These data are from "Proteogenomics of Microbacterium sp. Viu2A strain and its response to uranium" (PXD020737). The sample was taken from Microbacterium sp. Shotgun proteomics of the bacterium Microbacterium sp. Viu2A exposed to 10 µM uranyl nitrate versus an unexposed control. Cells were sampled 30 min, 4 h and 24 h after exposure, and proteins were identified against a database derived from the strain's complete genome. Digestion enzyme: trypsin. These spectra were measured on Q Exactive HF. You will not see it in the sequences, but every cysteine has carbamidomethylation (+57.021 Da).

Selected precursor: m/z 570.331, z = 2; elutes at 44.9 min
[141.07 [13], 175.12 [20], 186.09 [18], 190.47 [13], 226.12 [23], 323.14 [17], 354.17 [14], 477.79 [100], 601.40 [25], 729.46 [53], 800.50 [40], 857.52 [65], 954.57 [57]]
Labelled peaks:
175.12	y1 +R
601.40	y5
729.46	y6 +Q
800.50	y7 +A
857.52	y8 +G
954.57	y9 +P
477.79	y9++
186.09	b2 +AN
323.14	b4-NH3
226.12	internal PGA
354.17	internal PGAQ
Top hit: ANPGAQTLIVR [0.99]
PTMs: none; Molecular formula: C49H86N16O15; Monoisotopic mass: 1138.6459 Da; Matched intensity: 94%; Bond coverage: 6 of 10; Measured neutral mass: 1138.647 Da; Residues whose order the peaks leave open: A1-N2, T7-V10